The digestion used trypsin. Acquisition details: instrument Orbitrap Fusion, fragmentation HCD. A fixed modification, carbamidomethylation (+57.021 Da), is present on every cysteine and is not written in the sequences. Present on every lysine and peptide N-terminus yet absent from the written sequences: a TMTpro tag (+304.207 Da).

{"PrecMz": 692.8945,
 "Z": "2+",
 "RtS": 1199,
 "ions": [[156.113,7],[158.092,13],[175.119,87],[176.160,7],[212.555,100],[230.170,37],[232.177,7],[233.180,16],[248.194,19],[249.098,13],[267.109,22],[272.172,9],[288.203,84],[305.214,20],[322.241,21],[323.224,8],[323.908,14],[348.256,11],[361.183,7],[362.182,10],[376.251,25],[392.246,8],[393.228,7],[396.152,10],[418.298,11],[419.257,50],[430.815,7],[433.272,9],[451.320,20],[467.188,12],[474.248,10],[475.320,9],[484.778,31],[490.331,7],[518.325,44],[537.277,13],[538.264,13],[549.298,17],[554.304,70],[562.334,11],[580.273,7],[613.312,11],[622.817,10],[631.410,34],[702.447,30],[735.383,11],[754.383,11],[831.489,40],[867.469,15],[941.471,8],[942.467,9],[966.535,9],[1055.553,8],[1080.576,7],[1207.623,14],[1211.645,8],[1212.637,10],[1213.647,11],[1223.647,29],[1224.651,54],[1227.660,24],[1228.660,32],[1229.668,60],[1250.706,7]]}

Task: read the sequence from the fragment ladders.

With m/z 692.8945 and charge 2+, the precursor has a neutral mass of 1383.774 Da.

With water plus a proton (19.018) as the starting point, the y ladder from the C-terminus reads:
y1 175.119: +156.101 = R
y2 288.203: +113.084 = L/I
y4 554.304: +266.101 = a gap that could be E + H
y6 754.383: +200.079 = a gap that could be A + E
y7 867.469: +113.086 = L/I
y8 966.535: +99.066 = V
Gap from the last y ion to MH+: 418.25 = N with the terminal +304.21

b series, read from the N-terminus, beginning at a proton (1.007):
b1 419.257: +418.250 = N with the terminal +304.21
b2 518.325: +99.068 = V
b3 631.410: +113.085 = L/I
b4 702.447: +71.037 = A
b5 831.489: +129.042 = E

The steps fix NVLAE<266.101>LR, where a mass stands for residues that they leave open. Mass does not tell L from I, so L stands for either.

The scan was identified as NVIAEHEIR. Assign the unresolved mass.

Gap 266.101 -> HE (266.102)
Calculated mass 1383.780 Da; observed 1383.774 Da.

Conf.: 99%
Matched peaks: {"y1-NH3": 158.092, "y1": 175.119, "internal EH-H2O": 249.098, "internal EH": 267.109, "y2": 288.203, "intact tag": 305.214, "internal EHE": 396.152, "b1": 419.257, "internal AEHE": 467.188, "b6^2": 484.778, "a2": 490.331, "b2": 518.325, "y4-NH3": 537.277, "b7^2": 549.298, "y4": 554.304, "b3": 631.410, "b4": 702.447, "y6": 754.383, "b5": 831.489, "y7": 867.469, "y8": 966.535}